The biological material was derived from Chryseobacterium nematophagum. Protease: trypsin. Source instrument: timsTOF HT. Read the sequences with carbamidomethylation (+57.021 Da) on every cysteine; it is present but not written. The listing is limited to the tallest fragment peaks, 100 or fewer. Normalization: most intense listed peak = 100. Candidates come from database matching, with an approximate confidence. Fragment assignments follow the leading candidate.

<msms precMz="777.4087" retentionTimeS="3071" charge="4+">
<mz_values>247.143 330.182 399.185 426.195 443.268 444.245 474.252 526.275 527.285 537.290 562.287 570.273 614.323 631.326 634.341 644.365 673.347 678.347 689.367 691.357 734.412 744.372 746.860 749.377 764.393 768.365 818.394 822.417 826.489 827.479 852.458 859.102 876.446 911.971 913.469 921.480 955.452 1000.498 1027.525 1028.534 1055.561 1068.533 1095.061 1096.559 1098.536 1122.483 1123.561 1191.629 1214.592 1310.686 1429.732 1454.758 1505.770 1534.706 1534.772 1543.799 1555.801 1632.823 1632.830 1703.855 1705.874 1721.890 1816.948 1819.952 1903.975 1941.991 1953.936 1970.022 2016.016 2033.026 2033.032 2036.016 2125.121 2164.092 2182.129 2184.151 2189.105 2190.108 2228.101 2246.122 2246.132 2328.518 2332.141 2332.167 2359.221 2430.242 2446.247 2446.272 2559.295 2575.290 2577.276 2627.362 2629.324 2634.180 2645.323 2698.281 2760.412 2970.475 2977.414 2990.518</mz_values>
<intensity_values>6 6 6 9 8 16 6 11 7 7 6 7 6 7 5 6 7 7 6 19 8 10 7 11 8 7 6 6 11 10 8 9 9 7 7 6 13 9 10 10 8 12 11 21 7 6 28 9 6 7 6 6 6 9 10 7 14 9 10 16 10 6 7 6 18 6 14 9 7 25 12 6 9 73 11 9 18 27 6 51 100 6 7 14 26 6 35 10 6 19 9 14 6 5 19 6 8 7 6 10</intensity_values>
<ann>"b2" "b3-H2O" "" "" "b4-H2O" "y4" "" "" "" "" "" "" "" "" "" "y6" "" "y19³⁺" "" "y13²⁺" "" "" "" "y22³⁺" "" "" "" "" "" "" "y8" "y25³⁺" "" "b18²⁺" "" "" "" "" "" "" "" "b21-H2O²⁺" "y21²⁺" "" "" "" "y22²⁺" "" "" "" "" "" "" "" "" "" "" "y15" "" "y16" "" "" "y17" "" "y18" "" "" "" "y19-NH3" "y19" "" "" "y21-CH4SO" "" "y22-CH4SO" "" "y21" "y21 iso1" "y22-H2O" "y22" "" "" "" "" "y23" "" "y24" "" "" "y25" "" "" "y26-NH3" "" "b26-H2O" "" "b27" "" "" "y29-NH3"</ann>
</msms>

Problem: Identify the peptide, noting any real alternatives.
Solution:
1. VFTLAESLGGVESLANHPALM[Oxidation]THASIPAEK - 0.99

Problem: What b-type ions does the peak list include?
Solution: b2, b18 and b27.

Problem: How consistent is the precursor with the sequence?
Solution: Theoretical m/z 777.4024; mass error +8.1 ppm.

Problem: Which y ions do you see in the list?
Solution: y4, y6, y8, y13, y15, y16, y17, y18, y19, y21, y22, y23, y24 and y25.